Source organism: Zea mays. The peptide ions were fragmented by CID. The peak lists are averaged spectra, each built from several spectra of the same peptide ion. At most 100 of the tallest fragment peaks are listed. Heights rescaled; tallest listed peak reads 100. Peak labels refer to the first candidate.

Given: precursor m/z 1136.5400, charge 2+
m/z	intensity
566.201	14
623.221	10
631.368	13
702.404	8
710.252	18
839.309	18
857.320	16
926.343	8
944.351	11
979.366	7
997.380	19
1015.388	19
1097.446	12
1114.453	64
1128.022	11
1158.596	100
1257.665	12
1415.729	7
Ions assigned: 631.368: y_7 | 702.404: y_8 | 1158.596: y_13 | 1257.665: y_14 | 1415.729: y_16 | 566.201: b_5 | 623.221: b_6 | 710.252: b_7 | 857.320: b_8 | 944.351: b_9 | 1015.388: b_10 | 1114.453: b_11 | 839.309: b_8-H2O | 926.343: b_9-H2O | 997.380: b_10-H2O
Sequences that fit:
1. DSEYAGSFSAVPSSNAAGGTLVGK, probability 90%
PTMs: none
Molecular formula: C97H150N26O37
Residues whose order the peaks leave open: D1-A5, P12-A16, G18-K24